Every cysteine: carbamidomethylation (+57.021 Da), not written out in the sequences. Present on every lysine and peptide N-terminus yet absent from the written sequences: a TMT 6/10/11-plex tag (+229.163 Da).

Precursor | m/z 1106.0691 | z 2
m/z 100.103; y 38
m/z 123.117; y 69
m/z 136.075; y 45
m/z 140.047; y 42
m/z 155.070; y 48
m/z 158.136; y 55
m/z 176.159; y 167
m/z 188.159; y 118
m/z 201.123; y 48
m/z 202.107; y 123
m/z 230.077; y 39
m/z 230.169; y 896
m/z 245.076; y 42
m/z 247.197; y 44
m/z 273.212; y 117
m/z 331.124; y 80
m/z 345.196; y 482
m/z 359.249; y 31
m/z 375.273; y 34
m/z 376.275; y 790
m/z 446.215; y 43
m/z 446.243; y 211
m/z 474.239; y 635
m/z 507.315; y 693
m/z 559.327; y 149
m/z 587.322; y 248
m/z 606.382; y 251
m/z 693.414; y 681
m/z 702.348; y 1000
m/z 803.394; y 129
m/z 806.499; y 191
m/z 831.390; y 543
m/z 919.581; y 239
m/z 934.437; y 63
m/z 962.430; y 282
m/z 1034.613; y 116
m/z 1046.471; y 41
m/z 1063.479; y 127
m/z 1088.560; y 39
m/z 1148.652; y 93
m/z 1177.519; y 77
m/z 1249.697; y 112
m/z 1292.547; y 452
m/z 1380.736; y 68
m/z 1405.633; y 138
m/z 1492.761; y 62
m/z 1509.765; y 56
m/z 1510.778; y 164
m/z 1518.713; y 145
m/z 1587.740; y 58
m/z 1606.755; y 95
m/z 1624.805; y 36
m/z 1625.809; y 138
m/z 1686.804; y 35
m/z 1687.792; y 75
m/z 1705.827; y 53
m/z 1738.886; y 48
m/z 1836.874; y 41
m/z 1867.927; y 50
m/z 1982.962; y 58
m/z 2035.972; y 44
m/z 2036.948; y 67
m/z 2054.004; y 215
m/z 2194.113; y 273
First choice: DEIDEMTNDLISVMK (secure, 99%)
Mods: only the fixed ones; Formula: C88[13C]8H161N19[15N]2O33S2; Calculated monoisotopic mass: 2210.1216 Da; Share of listed intensity explained: 80%; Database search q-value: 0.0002; Protein: Dynein heavy chain 5, axonemal (NEMVEDRAFT_v1g165696, A7S2L5); Residues: 2999-3013; Organism: Nematostella vectensis; Stretches of unproven order: none
Peak assignments: 201.123 (int. IS) | 230.077 (int. ND) | 230.169 (intact tag) | 245.076 (int. DE) | 331.124 (int. TND) | 345.196 (b1) | 359.249 (y1-NH3) | 376.275 (y1) | 446.243 (a2) | 474.239 (b2) | 507.315 (y2) | 559.327 (a3) | 587.322 (b3) | 606.382 (y3) | 693.414 (y4) | 702.348 (b4) | 803.394 (a5) | 806.499 (y5) | 831.390 (b5) | 919.581 (y6) | 934.437 (a6) | 962.430 (b6) | 1034.613 (y7) | 1063.479 (b7) | 1148.652 (y8) | 1177.519 (b8) | 1249.697 (y9) | 1292.547 (b9) | 1380.736 (y10) | 1405.633 (b10) | 1492.761 (y11-NH3) | 1518.713 (b11) | 1587.740 (b12-H2O) | 1624.805 (y12) | 1686.804 (b13-H2O) | 1687.792 (b13-NH3)

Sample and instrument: The sample was obtained from Nematostella vectensis. Experimental condition: material: decellularized mesoglea (extracellular matrix). Enzymatic digestion was performed using trypsin. Run on Q Exactive.